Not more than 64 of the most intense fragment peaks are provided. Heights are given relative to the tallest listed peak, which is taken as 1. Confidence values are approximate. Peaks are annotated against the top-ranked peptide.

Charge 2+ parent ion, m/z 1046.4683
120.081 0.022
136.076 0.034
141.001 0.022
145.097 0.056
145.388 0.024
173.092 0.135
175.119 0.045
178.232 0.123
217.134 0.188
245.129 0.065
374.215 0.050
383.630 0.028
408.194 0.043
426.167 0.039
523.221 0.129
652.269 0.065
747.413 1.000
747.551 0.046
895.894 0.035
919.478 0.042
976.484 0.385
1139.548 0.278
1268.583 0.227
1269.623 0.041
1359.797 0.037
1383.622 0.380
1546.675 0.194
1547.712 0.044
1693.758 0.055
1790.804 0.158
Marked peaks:
747.413 → y6
976.484 → y9
1383.622 → y12
1139.548 → y10
1268.583 → y11
1546.675 → y13
217.134 → int PF-CO
1790.804 → y15
173.092 → b2
523.221 → int PFYD
245.129 → int PF
145.097 → a2
1693.758 → y14
374.215 → y3
175.119 → y1
408.194 → int PFY
426.167 → int FYD
895.894 → y15^2+
136.076 → immonium Y
120.081 → immonium F
Rank 1: TAEPFYDEYGGDPYLAQR 0.99
Modified residues: none; Formula: C95H130N22O32; Mass error: -0.0 ppm; Cleavages seen: 11 of 17; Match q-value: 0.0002; Protein match: Protein transport protein sec16 (LOC113494061, A0A7E5VI51); Taxon: Trichoplusia ni; Observed mass: 2090.922 Da; Stretches of unproven order: T1-A2, G10-D12, P13-L15, A16-Q17

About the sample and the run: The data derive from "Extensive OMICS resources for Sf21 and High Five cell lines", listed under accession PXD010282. Species listed for the study: Spodoptera frugiperda and Trichoplusia ni. Digestion: trypsin. Peaks come from MaxQuant's processed lists, in which most multiply charged fragments are given as 1+.